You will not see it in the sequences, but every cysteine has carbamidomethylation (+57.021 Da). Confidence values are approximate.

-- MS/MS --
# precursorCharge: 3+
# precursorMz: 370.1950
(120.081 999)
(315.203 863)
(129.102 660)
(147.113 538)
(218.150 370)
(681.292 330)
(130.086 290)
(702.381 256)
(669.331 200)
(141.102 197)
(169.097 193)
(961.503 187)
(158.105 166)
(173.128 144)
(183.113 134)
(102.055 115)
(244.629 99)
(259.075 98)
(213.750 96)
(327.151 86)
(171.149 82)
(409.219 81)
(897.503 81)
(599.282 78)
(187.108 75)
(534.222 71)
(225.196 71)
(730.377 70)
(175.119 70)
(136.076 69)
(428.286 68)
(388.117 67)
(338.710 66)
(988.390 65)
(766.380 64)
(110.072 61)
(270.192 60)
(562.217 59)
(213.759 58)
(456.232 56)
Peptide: FKEM(+15.99)ELPAK, probability 0.99
Chemical formula: C50H81N11O15S
Error: -0.2 ppm
Bonds covered: 5 of 8
Organism: Homo sapiens
Neutral mass: 1107.563 Da
Residues the ladder does not order: K2-E5
Identified fragments: imm(F) 120.08, y3+ 315.20, y1-H2O+ 129.10, y1+ 147.11, y2+ 218.15, b5+ 681.29, y1-NH3+ 130.09, int. PA-CO 141.10, int. PA 169.10, y8+ 961.50, y3++ 158.11, imm(E) 102.06, y8-CH4SO+ 897.50, int. KEM(+15.99)E 534.22, b6-CH4SO+ 730.38, y4+ 428.29

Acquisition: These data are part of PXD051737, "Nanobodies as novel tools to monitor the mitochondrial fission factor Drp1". The sample originates from Homo sapiens. Conditions of this sample: strain: U2OS; material: cell lysate pull-down (bound fraction); extract: nanotrap immunoprecipitation. The digestion used trypsin. Acquired on Q Exactive HF. Processing: isotope clusters collapsed and converted to charge 1; other peaks left as measured.